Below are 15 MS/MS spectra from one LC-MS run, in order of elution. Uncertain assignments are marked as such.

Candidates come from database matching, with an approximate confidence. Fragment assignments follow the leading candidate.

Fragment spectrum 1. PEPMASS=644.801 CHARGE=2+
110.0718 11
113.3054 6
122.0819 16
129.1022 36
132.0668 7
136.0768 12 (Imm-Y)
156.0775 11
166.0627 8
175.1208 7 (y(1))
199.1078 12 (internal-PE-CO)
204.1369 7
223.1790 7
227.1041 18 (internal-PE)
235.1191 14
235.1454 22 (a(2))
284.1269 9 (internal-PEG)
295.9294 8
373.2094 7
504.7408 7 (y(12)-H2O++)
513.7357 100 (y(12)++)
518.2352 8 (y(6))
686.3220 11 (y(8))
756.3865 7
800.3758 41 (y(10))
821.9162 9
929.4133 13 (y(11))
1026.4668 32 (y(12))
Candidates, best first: {"YVPEGGPAGGDGGR": 0.90}
Elemental formula: C54H81N17O20 | Residues whose order the peaks leave open: Y1-V2, P7-A8, G9-G13

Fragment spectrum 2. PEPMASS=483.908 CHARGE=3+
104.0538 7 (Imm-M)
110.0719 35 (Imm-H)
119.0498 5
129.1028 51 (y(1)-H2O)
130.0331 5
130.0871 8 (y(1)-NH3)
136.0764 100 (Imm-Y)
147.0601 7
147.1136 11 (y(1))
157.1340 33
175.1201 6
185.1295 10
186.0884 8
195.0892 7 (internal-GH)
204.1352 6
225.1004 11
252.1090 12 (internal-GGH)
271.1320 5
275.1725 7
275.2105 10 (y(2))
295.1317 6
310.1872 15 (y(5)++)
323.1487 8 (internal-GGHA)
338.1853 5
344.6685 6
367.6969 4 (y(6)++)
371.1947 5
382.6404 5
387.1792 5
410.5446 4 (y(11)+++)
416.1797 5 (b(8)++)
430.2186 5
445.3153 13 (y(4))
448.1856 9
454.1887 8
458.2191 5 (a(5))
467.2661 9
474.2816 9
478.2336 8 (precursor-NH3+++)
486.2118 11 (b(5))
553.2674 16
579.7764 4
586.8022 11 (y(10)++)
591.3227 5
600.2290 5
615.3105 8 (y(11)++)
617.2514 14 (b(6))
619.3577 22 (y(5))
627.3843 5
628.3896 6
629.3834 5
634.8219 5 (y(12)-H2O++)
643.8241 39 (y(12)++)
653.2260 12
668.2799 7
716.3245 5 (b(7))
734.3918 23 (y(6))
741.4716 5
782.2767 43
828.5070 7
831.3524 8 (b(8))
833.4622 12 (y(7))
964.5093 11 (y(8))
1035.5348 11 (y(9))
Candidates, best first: {"YGGHAMVDC(pam)GLKK": 0.99}
Elemental formula: C62H100N18O18S2 | Residues whose order the peaks leave open: G10-L11

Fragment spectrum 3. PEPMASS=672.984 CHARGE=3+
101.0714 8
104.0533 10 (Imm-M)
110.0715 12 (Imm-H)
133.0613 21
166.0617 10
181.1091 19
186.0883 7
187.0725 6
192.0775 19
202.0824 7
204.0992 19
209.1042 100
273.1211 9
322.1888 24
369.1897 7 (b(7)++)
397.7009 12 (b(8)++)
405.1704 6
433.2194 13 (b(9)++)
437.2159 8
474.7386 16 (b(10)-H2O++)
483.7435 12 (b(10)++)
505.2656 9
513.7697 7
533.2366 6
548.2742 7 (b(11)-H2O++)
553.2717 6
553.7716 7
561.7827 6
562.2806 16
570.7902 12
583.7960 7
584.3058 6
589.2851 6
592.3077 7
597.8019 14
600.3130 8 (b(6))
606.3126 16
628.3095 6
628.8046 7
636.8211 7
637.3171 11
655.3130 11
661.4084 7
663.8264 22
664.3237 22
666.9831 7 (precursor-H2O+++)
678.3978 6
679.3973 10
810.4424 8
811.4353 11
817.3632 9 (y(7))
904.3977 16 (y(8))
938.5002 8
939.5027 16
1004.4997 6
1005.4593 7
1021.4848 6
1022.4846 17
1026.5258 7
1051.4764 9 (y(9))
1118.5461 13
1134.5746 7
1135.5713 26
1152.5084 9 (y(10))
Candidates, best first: {"TGRDGIHGATFSSGEMTHR": 0.90}
Elemental formula: C82H129N29O29S | Residues whose order the peaks leave open: T1-I6, S13-R19

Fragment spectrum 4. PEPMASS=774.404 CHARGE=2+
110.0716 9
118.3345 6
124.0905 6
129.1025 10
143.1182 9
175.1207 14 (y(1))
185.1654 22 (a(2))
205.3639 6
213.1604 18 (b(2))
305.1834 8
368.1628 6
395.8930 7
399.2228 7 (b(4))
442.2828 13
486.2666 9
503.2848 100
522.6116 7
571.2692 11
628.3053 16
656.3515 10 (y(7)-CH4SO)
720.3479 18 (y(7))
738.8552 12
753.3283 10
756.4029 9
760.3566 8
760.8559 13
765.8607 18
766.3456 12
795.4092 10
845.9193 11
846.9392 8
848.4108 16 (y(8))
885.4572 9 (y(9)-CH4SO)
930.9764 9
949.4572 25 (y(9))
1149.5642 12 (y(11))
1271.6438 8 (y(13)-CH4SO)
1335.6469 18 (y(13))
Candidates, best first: {"LVGESITQANAAAM(ox)R": 0.90}
Elemental formula: C63H110N20O23S | Residues whose order the peaks leave open: L1-V2, G3-E4, S5-I6, A9-M14

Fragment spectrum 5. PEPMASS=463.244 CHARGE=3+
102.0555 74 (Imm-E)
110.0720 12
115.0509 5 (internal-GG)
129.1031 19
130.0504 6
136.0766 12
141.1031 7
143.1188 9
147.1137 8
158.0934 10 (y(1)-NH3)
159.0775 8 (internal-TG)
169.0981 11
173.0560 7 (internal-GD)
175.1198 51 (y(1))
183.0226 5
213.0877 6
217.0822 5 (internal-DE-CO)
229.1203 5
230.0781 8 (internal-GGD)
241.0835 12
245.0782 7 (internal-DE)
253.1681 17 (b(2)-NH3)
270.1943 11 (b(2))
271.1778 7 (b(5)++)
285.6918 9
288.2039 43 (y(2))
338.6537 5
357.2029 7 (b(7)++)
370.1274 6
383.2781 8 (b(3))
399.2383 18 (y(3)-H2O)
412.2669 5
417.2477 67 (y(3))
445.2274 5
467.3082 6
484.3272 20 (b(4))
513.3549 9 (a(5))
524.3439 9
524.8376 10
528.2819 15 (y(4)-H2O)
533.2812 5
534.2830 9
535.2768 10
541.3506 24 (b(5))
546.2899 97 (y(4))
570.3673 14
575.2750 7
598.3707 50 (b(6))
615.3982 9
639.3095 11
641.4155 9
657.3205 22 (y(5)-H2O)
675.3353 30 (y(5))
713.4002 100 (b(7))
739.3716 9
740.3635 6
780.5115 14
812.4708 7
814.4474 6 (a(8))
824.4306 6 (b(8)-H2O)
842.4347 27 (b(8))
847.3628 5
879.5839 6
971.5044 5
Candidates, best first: {"LRLTGGDEEELR": 0.99}
Elemental formula: C57H98N18O22 | Residues whose order the peaks leave open: L1-R2

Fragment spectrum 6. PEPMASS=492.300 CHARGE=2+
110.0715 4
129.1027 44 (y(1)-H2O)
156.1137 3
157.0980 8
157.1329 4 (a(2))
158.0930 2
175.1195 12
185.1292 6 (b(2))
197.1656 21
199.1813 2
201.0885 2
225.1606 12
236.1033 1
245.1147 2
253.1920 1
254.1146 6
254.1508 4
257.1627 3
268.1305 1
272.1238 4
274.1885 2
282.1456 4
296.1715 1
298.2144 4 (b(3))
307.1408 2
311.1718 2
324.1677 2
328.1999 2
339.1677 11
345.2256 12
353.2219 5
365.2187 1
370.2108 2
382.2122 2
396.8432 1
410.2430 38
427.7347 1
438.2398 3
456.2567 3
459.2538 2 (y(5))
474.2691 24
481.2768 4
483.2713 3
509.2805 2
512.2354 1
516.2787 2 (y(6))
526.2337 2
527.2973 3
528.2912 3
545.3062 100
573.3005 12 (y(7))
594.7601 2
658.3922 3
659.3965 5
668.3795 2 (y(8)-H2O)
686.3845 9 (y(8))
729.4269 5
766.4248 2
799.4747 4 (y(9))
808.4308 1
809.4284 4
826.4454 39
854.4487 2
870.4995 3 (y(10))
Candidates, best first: {"IAILGGPGTGK": 0.90}
Elemental formula: C44H78N12O13 | Residues whose order the peaks leave open: P7-K11

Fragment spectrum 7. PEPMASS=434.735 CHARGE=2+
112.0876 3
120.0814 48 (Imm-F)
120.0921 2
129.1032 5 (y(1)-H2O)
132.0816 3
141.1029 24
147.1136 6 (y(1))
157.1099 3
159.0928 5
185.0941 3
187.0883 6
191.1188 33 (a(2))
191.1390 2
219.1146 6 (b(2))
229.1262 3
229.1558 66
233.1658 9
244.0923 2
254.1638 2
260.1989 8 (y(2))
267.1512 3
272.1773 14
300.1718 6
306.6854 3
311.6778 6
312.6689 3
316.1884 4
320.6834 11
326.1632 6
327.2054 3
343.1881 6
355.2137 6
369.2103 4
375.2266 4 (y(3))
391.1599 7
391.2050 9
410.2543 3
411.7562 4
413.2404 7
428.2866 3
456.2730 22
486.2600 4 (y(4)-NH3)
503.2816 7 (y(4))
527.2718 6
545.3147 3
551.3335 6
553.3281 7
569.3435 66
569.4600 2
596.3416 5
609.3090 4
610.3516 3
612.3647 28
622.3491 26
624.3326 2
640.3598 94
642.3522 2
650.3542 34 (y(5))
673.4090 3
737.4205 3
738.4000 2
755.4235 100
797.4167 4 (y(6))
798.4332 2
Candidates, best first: {"AFFQDLK": 0.99}
Elemental formula: C42H61N9O11 | Residues whose order the peaks leave open: none

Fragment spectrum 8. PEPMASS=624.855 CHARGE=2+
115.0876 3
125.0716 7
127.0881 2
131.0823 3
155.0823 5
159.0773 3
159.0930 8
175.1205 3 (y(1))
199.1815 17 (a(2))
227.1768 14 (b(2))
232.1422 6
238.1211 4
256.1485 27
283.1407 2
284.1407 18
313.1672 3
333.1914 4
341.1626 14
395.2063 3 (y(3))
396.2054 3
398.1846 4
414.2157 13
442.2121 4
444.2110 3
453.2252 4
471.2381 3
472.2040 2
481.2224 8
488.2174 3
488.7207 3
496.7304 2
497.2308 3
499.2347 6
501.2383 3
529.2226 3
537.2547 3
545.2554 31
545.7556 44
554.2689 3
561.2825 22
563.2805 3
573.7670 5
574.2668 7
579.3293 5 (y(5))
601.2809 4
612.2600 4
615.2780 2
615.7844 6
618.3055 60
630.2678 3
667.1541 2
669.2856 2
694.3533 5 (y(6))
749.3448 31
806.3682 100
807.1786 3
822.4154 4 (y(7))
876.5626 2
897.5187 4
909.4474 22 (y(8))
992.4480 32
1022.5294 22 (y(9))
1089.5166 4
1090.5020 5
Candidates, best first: {"IIISQDALGYR": 0.45, "LIISQDALGYR": 0.45}
These differ only by I and L, which have the same mass.

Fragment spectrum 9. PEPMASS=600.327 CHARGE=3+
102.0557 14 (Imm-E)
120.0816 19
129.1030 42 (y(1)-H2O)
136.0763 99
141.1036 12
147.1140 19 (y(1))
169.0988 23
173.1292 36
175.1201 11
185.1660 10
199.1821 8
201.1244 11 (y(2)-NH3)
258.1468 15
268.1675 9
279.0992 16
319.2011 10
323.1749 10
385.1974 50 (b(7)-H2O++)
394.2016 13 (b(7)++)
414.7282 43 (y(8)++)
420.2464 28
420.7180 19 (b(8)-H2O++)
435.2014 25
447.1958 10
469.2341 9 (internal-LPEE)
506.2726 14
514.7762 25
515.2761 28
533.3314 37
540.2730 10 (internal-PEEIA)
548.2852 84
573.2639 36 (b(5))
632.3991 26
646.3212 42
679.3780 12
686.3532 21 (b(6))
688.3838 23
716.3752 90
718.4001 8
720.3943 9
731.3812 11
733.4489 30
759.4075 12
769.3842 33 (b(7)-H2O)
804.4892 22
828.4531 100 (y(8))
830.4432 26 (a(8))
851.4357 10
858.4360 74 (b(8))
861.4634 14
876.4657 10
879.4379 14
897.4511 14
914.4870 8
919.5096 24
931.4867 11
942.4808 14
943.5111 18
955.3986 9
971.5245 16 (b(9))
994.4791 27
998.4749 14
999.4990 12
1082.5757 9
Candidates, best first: {"RSEAEITALPEEIAAAK": 0.90}
Elemental formula: C77H131N21O28 | Residues whose order the peaks leave open: R1-E5, P10-A16
Apparently also in the isolation window: RYDLPAYDATVLTATK, charge 3, m/z 599.99; its peaks: y(3) 319.20, y(4) 420.25, b(3) 435.20, y(5) 533.33, b(4) 548.29, y(6) 632.40, b(6) 716.38, y(7) 733.45, y(8) 804.49, b(7) 879.44, y(9) 919.51, y(10) 1082.58

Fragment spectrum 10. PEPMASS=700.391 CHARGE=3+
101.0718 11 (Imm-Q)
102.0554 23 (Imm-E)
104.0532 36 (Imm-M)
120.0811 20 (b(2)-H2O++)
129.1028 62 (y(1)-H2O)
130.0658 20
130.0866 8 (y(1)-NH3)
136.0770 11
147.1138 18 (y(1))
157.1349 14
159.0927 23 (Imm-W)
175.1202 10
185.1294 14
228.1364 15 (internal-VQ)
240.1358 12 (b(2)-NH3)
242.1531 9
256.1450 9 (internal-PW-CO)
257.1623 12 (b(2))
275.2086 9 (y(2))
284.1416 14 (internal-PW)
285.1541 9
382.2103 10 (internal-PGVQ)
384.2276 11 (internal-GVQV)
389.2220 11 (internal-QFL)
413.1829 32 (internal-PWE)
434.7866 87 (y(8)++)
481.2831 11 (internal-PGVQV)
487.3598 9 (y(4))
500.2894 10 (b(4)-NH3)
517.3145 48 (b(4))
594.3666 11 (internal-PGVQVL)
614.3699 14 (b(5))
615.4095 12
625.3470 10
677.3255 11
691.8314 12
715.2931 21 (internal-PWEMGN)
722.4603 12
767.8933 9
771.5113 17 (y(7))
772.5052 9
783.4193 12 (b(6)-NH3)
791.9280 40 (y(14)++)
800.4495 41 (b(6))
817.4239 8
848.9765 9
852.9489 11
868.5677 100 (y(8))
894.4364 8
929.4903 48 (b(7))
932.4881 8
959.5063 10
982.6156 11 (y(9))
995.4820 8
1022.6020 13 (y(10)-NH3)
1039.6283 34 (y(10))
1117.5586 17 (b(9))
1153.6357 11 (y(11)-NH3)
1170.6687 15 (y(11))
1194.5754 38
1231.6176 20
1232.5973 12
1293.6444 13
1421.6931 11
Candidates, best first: {"KQFLPWEMGNPGVQVLKK": 0.99}
Elemental formula: C98H155N25O24S | Residues whose order the peaks leave open: K1-Q2, F3-L4, G12-Q14, V15-L16
Apparently also in the isolation window: LAGGVAVIQVGAATETEMKEK, charge 3, m/z 701.38; its peaks: b(2) 185.13, b(3) 242.15, y(8) 995.48, y(11) 1194.58, y(12) 1293.64, y(13) 1421.69

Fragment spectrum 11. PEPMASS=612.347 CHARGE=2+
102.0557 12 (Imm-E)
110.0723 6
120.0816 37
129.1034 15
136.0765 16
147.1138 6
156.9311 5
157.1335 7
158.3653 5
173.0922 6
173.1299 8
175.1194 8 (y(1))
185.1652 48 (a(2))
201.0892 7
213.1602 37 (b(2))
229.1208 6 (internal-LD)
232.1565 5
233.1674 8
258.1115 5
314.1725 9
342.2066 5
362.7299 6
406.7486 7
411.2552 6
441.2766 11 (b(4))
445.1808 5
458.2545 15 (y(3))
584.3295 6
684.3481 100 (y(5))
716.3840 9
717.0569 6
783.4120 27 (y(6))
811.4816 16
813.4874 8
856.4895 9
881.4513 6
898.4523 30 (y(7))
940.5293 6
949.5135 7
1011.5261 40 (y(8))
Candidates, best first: {"VLLDVPEPWR": 0.99}
Elemental formula: C58H90N14O15 | Residues whose order the peaks leave open: V1-L2, P6-E7, P8-W9

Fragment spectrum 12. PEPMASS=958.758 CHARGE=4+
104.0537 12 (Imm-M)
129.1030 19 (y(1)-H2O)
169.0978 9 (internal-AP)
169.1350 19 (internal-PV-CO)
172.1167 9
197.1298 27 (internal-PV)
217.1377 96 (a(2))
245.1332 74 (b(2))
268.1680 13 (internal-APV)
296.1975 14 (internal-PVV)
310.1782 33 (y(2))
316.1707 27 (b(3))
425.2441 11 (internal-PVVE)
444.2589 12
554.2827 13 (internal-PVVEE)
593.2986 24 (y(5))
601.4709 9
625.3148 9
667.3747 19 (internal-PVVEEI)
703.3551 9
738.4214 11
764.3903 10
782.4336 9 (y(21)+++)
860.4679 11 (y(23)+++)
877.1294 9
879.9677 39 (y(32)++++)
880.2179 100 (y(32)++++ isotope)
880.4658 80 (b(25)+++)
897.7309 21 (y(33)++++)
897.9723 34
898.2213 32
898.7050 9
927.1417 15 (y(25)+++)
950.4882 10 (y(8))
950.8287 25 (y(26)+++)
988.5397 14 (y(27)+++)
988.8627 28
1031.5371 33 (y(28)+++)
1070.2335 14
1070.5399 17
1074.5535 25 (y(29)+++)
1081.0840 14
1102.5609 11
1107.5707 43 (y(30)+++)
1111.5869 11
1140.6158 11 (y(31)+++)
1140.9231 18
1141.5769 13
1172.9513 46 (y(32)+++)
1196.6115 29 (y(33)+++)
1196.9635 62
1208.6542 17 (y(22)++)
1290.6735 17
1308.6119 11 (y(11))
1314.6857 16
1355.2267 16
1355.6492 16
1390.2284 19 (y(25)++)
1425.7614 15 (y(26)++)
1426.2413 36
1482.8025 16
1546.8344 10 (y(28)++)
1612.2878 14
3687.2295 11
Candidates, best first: {"MIAPVVEEIAAEYAGKVQVAKLNVDENQKTPADYK": 0.99}
Elemental formula: C170H275N43O55S | Residues whose order the peaks leave open: M1-I2, A11-E12, G15-V24, E26-N27, Q28-T30, P31-D33, Y34-K35

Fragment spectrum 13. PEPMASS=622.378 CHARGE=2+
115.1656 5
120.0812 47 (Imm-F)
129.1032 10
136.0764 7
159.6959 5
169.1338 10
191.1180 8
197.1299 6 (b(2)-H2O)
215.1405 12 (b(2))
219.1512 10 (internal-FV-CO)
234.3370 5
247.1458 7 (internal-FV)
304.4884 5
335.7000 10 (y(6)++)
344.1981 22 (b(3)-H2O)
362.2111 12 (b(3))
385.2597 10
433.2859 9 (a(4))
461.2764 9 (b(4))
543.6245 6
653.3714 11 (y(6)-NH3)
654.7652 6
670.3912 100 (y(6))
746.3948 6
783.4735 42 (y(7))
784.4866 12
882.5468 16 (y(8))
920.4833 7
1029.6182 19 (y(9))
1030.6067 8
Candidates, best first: {"LTFVLPVEIGR": 0.90}
Elemental formula: C59H98N14O15 | Residues whose order the peaks leave open: L1-T2, P6-R11

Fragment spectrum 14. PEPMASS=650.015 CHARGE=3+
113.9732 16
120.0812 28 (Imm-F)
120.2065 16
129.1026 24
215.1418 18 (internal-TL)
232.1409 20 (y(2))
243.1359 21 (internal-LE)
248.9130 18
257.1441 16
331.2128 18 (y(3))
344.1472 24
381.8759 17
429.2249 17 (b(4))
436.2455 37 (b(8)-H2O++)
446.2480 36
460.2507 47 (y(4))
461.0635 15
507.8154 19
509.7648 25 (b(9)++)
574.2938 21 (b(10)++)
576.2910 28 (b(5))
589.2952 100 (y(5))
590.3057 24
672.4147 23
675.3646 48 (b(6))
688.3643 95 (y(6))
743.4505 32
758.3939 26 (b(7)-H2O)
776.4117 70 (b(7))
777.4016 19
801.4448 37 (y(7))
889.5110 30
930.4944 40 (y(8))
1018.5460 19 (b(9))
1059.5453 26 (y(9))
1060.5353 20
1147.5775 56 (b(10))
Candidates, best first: {"RSGQFVTLEELVEEVGR": 0.99}
Elemental formula: C84H138N24O29 | Residues whose order the peaks leave open: R1-Q4, G16-R17

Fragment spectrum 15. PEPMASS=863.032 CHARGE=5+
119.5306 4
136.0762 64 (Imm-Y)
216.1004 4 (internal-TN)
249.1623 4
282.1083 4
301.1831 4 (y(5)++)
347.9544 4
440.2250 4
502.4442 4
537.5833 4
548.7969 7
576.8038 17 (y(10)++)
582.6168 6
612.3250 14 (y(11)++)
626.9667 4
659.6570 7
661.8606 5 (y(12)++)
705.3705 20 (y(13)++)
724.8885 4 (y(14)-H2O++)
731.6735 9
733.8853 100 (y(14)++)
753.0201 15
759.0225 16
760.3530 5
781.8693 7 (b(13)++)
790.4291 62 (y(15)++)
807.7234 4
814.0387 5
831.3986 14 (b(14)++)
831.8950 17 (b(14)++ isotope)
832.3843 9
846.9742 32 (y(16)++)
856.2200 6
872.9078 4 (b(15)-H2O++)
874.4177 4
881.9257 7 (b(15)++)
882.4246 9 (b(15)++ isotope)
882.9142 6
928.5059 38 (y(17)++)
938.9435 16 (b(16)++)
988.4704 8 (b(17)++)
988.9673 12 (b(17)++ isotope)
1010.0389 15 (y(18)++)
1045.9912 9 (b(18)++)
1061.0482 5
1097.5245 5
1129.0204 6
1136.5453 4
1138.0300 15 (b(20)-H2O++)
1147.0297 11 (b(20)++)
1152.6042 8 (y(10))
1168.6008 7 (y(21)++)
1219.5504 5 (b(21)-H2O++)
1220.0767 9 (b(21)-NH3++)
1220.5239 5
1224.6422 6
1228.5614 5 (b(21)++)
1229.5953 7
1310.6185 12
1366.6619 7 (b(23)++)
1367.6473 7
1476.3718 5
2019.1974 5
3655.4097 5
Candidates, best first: {"TLKDAMNEAMRDWVTNVDTTYYLIGSVAGPHPYPVMVR": 0.90}
Elemental formula: C192H296N50O57S3 | Residues whose order the peaks leave open: T1-W13, G29-Y33, P34-R38

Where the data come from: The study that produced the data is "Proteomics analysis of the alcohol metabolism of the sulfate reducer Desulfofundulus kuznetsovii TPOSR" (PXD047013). Biological source: Desulfofundulus sp. TPOSR. Conditions of this sample: strain: TPOSR (DSM 110707); genome: GCF_011393055.1; material: cells; treatment: lactate (20 mM) as electron donor; time: mid-exponential phase. Proteolytic enzyme: trypsin. Instrument and fragmentation method: Orbitrap Exploris 480, HCD.